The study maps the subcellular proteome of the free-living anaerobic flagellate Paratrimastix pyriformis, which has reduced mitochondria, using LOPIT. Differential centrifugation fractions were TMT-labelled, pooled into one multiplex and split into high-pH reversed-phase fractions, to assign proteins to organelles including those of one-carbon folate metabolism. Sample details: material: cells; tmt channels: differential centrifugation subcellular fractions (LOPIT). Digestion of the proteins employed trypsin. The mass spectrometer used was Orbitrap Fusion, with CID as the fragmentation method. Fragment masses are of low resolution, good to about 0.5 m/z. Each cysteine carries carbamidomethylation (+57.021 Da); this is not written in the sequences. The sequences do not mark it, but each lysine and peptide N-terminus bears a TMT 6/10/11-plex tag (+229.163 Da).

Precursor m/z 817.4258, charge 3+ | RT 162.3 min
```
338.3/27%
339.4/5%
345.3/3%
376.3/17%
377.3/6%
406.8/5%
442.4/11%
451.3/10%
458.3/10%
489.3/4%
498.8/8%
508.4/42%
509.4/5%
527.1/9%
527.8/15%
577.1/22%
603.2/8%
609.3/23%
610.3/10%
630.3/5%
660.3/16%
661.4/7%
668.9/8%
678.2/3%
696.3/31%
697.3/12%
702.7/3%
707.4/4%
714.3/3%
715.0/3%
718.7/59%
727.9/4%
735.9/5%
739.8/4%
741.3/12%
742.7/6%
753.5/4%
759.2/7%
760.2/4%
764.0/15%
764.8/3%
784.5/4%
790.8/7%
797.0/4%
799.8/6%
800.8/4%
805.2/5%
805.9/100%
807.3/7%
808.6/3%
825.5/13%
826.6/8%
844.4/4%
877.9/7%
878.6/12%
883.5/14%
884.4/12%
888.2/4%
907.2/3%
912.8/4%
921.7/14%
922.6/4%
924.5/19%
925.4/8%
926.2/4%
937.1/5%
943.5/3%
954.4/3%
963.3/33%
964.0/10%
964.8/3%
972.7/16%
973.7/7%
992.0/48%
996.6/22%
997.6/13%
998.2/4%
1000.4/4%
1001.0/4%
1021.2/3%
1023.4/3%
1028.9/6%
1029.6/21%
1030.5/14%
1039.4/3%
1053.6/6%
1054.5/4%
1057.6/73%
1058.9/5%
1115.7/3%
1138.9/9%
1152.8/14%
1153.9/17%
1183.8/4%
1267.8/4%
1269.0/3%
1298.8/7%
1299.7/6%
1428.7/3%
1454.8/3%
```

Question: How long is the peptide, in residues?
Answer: It has 20 residues.

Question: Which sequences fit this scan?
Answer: DLPWAALGVDCVVESTGIYR
Confidence in the match: very strong, 99%
Could also be: n/a

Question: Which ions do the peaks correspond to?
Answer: 338.3 y2 | 451.3 y3 | 508.4 y4 | 609.3 y5 | 696.3 y6 | 825.5 y7 | 924.5 y8 | 1298.8 y11 | 1454.8 y13 | 727.9 y13 2+ | 345.3 b1 | 458.3 b2 | 741.3 b4 | 883.5 b6 | 442.4 b6 2+ | 996.6 b7 | 498.8 b7 2+ | 1152.8 b9 | 577.1 b9 2+ | 1267.8 b10 | 764.0 b12 2+ | 921.7 b15 2+ | 1138.9 b19 2+ | 963.3 b16-H2O 2+ | 992.0 b17-H2O 2+ | 509.4 y4 M+1 | 610.3 y5 M+1 | 697.3 y6 M+1 | 826.6 y7 M+1 | 925.4 y8 M+1 | 997.6 b7 M+1 | 1269.0 b10 M+1 | 1299.7 y11 M+1

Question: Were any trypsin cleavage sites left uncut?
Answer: It has none.

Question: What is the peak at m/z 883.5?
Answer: The ion b6 gives the peak at m/z 883.5; it corresponds to the first 6 residues (DLPWAA), charge 1+.

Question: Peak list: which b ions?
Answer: b1, b2, b4, b6, b7, b9, b10, b12, b15 and b19.

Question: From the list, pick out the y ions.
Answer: y2, y3, y4, y5, y6, y7, y8, y11 and y13.